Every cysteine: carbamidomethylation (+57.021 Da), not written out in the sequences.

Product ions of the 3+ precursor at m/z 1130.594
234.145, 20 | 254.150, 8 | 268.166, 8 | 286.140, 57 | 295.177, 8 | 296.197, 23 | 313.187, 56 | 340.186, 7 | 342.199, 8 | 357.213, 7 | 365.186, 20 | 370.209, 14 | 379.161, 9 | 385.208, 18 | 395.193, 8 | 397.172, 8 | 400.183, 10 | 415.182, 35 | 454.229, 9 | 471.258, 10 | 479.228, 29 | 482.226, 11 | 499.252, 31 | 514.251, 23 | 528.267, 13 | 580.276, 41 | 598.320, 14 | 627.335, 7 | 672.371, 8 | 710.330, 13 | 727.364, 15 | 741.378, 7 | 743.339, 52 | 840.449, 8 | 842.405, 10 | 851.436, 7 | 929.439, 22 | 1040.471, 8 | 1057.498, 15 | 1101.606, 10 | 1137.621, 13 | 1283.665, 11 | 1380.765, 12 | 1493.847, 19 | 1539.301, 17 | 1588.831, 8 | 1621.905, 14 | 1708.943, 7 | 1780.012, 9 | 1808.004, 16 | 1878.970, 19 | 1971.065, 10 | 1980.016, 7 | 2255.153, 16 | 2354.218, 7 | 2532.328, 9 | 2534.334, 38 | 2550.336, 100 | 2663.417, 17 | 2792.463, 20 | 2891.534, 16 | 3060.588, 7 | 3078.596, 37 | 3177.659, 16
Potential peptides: {"NVVGEVEIPVVFQTPIRNDLIQSVYTNMSK": 0.99}
Calculated mass: 3388.7701 Da; Bonds covered: 20 of 29; Source protein: Large ribosomal subunit protein uL4 (PF3D7_0507100, Q8I431); Protein positions: 17-46; Species: Plasmodium falciparum; Measured neutral mass: 3388.760 Da
Identified fragments:
  234.145 y2
  286.140 int VGE
  295.177 b3-H2O
  296.197 int PVV
  313.187 b3
  340.186 int EIP
  342.199 int VEI
  365.186 y3
  370.209 b4
  379.161 int YTN
  385.208 int VVGE
  415.182 int GEVE
  471.258 a5
  479.228 y4
  482.226 b5-NH3
  499.252 b5
  580.276 y5
  598.320 b6
  672.371 int PVVFQT
  710.330 b7-NH3
  727.364 b7
  743.339 y6
  840.449 b8
  842.405 y7
  929.439 y8
  1040.471 y9-NH3
  1057.498 y9
  1101.606 b20-H2O²⁺
  1283.665 y11
  1539.301 y27²⁺
  1588.831 y28²⁺
  1878.970 y16
  1980.016 y17
  2255.153 y19
  2354.218 y20
  2532.328 y22-H2O
  2550.336 y22
  2663.417 y23
  2792.463 y24
  2891.534 y25
  3060.588 y27-NH3

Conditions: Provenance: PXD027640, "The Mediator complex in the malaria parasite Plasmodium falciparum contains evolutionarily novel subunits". The sample was prepared from Plasmodium falciparum 3D7. Digestion enzyme: trypsin. Data acquired on Q Exactive.